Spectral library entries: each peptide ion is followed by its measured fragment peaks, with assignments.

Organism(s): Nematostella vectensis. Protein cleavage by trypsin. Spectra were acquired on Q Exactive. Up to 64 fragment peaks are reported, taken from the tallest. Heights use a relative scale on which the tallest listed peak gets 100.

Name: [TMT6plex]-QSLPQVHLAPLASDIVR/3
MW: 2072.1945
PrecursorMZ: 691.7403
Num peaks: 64
110.07 100 imm. H
115.09 7
120.08 4
136.08 4
158.09 2 y1-NH3
166.06 2
175.12 17 y1
176.16 2
183.15 2 internal-LP-CO
209.14 4 internal-VH-CO
211.14 2 internal-LP
223.15 6 internal-HL-CO
226.12 12 internal-PQ
230.17 12 tag ion
237.13 2 internal-VH
248.18 2
251.15 8 internal-HL
257.16 2 y2-NH3
274.19 2 y2
279.14 2
282.18 2 internal-LAP
304.18 5
309.18 2
311.16 1
322.19 7 internal-HLA
325.19 3 internal-PQV
330.23 2 a1
345.20 2
358.23 4 b1
376.27 5
386.30 2
387.27 13 y3
445.26 7 b2
484.24 4 internal-PLASD
527.28 3
530.35 4 a3
540.33 3 b3-H2O
546.38 2
557.30 2
558.34 37 b3
589.33 2 y5
596.23 2
655.39 4 b4
660.37 3 y6
672.42 3
755.46 4 a5
773.45 2 y7
783.45 37 b5
852.49 2 y8-H2O
854.53 7 a6
870.50 38 y8
882.52 37 b6
923.53 2 y9-H2O
941.54 28 y9
991.59 10 a7
1019.58 26 b7
1054.62 16 y10
1104.67 2 a8
1128.66 2
1132.66 5 b8
1191.68 5 y11
1203.70 4 b9
1382.69 4
1382.80 7
Estimated confidence: 99%

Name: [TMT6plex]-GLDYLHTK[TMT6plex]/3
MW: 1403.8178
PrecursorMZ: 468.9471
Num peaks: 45
110.07 100 imm. H
120.08 1
136.08 28 imm. Y
156.08 3
166.06 2
175.12 2
176.16 2
188.16 1
195.09 1
219.15 1
230.17 16 tag ion
239.11 4 internal-HT
248.18 2
249.16 1
251.15 3 internal-LH
285.68 1
287.19 3 b1
319.20 1
372.28 2 a2
376.27 22 y1
400.27 5 b2
417.30 1
433.30 2
439.24 1
443.32 2
459.31 4 y2-H2O
476.32 2
477.32 51 y2
487.31 9 a3
514.30 3
515.30 74 b3
596.37 30 y3-H2O
614.38 25 y3
650.37 8 a4
677.36 2
678.36 41 b4
709.45 2 y4-H2O
727.46 2 y4
763.45 9 a5
791.45 17 b5
872.52 1 y5-H2O
928.50 2 b6
1229.68 2
1247.69 2
1386.81 6
Estimated confidence: 99%

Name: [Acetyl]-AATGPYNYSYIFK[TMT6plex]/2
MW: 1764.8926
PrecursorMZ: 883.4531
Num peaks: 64
110.07 19
115.09 5
120.08 10 imm. F
136.08 29 imm. Y
140.05 9
145.10 4
155.08 24 internal-GP
158.14 4
175.12 8
176.16 8
185.09 20 b2
188.16 5
212.10 8
230.17 63 tag ion
233.13 36 internal-PY-CO
240.13 4
248.18 5
250.12 4 internal-YN-CO
261.12 13 internal-PY
268.13 33 b3-H2O
278.11 10 internal-YN
278.15 4
286.14 5 b3
290.15 7
297.15 4
318.14 10 internal-GPY
325.15 40 b4-H2O
330.14 5
335.17 6
343.16 7 b4
343.25 4
347.13 5
347.17 4
375.16 32 internal-PYN
376.27 71 y1
387.16 7
391.20 6
396.15 5
432.19 11 internal-GPYN
473.29 4
473.33 4
475.34 5
488.21 5
510.23 4
516.21 5
523.34 100 y2
533.23 4
538.23 6 internal-PYNY
542.35 15
550.23 4
587.24 4
595.25 7
604.33 7
627.44 6
636.43 49 y3
655.43 16
799.49 38 y4
880.38 4 b8
886.52 64 y5
1049.58 33 y6
1146.60 4 y7-NH3
1163.63 19 y7
1326.69 6 y8
1423.74 5 y9
Estimated confidence: 99%

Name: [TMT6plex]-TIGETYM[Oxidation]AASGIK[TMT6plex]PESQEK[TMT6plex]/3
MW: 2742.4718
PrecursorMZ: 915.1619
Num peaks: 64
136.08 3 imm. Y
138.05 5
140.05 24
150.05 3
158.14 3
164.05 2
168.06 7
175.12 2
176.16 8
182.06 2
186.08 3
188.16 3
204.09 5
230.17 37 tag ion
248.18 5
266.08 5
284.09 4
287.19 2
307.10 7
325.11 5
331.22 8 b1
351.20 3
355.19 3
369.21 6
376.27 9 y1
416.31 3 a2
444.30 6 b2
501.32 3 b3
544.36 2
554.28 2
630.36 7 b4
720.40 6 y4
731.41 4 b5
802.46 4
853.50 2
893.50 11
894.47 4 b6
946.50 25 y6
977.51 2 b7-CH4SO
1048.54 2 y15-H2O++
1261.18 11
1263.64 3 b11-CH4SO
1303.76 9 y7
1331.83 3
1361.83 4
1473.85 2
1473.86 6 y9
1560.89 5 y10
1731.95 8
1797.98 5 b13
1829.03 6
1949.06 2 y14-CH4SO
1960.07 2 b15-CH4SO
2236.19 4 y17-CH4SO
2304.20 2 b18-CH4SO
2349.25 4 y18-CH4SO
2450.32 3
2504.34 4
2522.35 24
2586.34 8
2635.44 3
2661.47 4
2679.47 100
2725.46 4
Estimated confidence: 99%